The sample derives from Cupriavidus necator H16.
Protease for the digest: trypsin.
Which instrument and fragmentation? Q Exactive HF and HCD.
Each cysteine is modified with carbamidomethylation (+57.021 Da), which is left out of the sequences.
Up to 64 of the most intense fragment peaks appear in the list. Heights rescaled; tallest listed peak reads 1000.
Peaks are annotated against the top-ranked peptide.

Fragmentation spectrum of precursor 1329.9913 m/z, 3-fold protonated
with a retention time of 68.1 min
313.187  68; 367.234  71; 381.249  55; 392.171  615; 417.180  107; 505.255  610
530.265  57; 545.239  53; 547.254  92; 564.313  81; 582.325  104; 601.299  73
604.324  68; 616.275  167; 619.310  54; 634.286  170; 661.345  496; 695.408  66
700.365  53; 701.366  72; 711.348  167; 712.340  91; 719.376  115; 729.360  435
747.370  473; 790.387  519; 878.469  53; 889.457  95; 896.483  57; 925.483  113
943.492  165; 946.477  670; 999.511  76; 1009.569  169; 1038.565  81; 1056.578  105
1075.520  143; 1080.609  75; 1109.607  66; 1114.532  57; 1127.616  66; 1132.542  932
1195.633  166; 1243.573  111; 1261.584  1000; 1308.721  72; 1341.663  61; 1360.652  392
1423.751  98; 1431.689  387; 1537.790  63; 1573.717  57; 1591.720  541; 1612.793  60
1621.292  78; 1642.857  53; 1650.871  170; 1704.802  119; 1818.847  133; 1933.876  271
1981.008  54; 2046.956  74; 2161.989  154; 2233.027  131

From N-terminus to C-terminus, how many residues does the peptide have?
39 amino acid residues.

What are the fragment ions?
ion	m/z
y3 +CGR	392.171
y4 +I	505.255
y5 +V	604.324
y6 +G	661.345
y7 +E	790.387
y8 +V	889.457
y9 +G	946.477
y10 +E	1075.520
y11 +G	1132.542
y12 +E	1261.584
y13 +V	1360.652
y14 +A	1431.689
y15 +C	1591.720
y16 +L	1704.802
y17 +N	1818.847
y18 +D	1933.876
y19 +I	2046.956
y20 +D	2161.989
y21 +A	2233.027
y32++	1621.292
b3 +LAQ	313.187
b5 +SM[+15.9949]	547.254
b6 +S	634.286
b7 +I	747.370
b9 +PV	943.492
b10 +I	1056.578
b11 +A	1127.616
b17	1642.857
y11-H2O	1114.532
y12-H2O	1243.573
y15-H2O	1573.717
y32-NH3++	1612.793
b6-H2O	616.275
b7-H2O	729.360
b9-H2O	925.483
b10-H2O	1038.565
b11-H2O	1109.607
b15-H2O	1423.751
a7	719.376
internal PVIA	381.249

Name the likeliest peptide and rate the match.
LAQSM[+15.9949]SIPVIASGGLSNLADIDNLCAVEGEGVEGVICGR
Confidence: 99%
Alternative assignments: none close

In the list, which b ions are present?
b3, b5, b6, b7, b9, b10, b11 and b17.

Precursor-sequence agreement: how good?
Taking 1329.9869 as the calculated m/z, the error equals +3.3 ppm.

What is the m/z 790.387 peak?
m/z 790.387 corresponds to y7, i.e. the last 7 residues (EGVICGR), charge 1+.